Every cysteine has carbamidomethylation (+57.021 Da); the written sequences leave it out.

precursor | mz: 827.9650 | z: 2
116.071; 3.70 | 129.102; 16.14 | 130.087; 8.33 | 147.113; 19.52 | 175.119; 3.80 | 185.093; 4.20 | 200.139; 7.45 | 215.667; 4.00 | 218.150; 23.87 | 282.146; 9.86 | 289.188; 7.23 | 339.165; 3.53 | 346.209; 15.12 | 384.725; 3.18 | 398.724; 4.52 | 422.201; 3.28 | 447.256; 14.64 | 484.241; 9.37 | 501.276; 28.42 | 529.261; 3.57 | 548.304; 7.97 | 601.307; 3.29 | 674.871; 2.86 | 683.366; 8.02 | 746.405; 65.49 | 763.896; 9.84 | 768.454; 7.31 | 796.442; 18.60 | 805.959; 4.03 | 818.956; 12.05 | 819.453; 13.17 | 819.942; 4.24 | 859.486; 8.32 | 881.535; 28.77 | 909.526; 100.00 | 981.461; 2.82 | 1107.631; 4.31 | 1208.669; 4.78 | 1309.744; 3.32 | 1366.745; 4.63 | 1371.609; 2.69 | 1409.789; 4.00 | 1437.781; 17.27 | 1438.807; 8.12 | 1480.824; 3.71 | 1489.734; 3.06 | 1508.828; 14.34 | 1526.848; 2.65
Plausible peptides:
- ARAAAQNIIPTTTGAAK (prob. 0.99)
Modified residues: none
Molecular formula: C70H123N23O23
Monoisotopic mass: 1653.9162 Da
Share of listed intensity explained: 78%
Backbone bonds with an ion: 9 of 16
Taxon: Frankia alni
Assigned peaks:
909.526: b9
746.405: y8
881.535: a9
218.150: y2
147.113: y1
796.442: b8
1437.781: b15
129.102: y1-H2O
346.209: y4
447.256: y5
1508.828: b16
819.453: parent-NH3 2+
818.956: parent-H2O 2+
130.087: y1-NH3
859.486: y9
683.366: b7
548.304: y6
200.139: y2-H2O
289.188: y3
1208.669: b12
1366.745: b14
398.724: b8 2+
1107.631: b11
1409.789: y15-H2O
1480.824: a16
529.261: internal-PTTTGA
674.871: b14-H2O 2+

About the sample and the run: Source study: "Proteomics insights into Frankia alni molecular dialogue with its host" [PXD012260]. Source organism: Frankia alni ACN14a. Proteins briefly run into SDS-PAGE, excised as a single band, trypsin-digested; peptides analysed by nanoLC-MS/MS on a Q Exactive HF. Sample details: strain: ACN14a. Proteolysis: trypsin.